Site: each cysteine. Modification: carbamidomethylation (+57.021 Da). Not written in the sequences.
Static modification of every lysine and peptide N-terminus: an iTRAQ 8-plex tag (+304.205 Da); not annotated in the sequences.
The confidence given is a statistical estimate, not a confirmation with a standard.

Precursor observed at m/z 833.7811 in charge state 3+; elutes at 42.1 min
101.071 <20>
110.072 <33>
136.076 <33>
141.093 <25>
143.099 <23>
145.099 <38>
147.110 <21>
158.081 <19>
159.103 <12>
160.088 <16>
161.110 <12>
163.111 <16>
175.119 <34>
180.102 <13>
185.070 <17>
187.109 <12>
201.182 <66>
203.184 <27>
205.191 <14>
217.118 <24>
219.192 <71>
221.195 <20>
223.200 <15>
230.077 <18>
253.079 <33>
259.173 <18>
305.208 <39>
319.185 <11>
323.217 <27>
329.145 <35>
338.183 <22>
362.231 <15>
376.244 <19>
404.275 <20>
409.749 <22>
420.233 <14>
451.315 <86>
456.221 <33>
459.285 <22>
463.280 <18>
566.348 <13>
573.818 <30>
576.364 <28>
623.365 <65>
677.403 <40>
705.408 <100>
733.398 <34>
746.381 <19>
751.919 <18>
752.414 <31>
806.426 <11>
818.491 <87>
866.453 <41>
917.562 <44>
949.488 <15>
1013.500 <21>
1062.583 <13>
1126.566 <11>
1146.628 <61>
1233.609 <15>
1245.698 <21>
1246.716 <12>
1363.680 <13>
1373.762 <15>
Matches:
1) GTIEIVNDVQLM(+15.99)NEGDK: almost certain, 99%
Elemental formula: C92[13C]14H179N27[15N]2O37S | Monoisotopic mass: 2498.3148 Da | Precursor error: +2.7 ppm | Intensity explained: 41% | Bonds covered: 15 of 16 | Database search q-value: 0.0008 | Protein: 60S acidic ribosomal protein P0 (C7M84_022653, A0A3R7T0I1) | Organism: Penaeus vannamei | Stretches of unproven order: N7-D8
Explained peaks:
101.071 <20> "Q immonium"
110.072 <33> "n/a"
136.076 <33> "n/a"
141.093 <25> "n/a"
143.099 <23> "n/a"
145.099 <38> "n/a"
147.110 <21> "n/a"
158.081 <19> "n/a"
159.103 <12> "n/a"
160.088 <16> "n/a"
161.110 <12> "n/a"
163.111 <16> "n/a"
175.119 <34> "n/a"
180.102 <13> "n/a"
185.070 <17> "n/a"
187.109 <12> "n/a"
201.182 <66> "n/a"
203.184 <27> "n/a"
205.191 <14> "n/a"
217.118 <24> "n/a"
219.192 <71> "n/a"
221.195 <20> "n/a"
223.200 <15> "n/a"
230.077 <18> "n/a"
253.079 <33> "n/a"
259.173 <18> "n/a"
305.208 <39> "n/a"
319.185 <11> "n/a"
323.217 <27> "n/a"
329.145 <35> "int VND"
338.183 <22> "n/a"
362.231 <15> "b1+"
376.244 <19> "n/a"
404.275 <20> "n/a"
409.749 <22> "n/a"
420.233 <14> "n/a"
451.315 <86> "y1+"
456.221 <33> "n/a"
459.285 <22> "n/a"
463.280 <18> "b2+"
566.348 <13> "y2+"
573.818 <30> "n/a"
576.364 <28> "b3+"
623.365 <65> "y3+"
677.403 <40> "n/a"
705.408 <100> "b4+"
733.398 <34> "n/a"
746.381 <19> "n/a"
751.919 <18> "n/a"
752.414 <31> "y4+"
806.426 <11> "n/a"
818.491 <87> "b5+"
866.453 <41> "y5+"
917.562 <44> "b6+"
949.488 <15> "y6-CH4SO+"
1013.500 <21> "y6+"
1062.583 <13> "n/a"
1126.566 <11> "y7+"
1146.628 <61> "b8+"
1233.609 <15> "n/a"
1245.698 <21> "b9+"
1246.716 <12> "n/a"
1363.680 <13> "n/a"
1373.762 <15> "b10+"

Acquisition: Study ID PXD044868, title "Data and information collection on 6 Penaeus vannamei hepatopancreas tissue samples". Species sampled: Penaeus vannamei. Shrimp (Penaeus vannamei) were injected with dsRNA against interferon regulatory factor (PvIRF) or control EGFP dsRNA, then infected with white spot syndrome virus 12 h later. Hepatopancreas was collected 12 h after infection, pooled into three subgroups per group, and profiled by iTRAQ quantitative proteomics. Conditions of this sample: material: hepatopancreas; treatment: white spot syndrome virus infection; time: 12 h post infection. Digested with trypsin. Run on Q Exactive HF.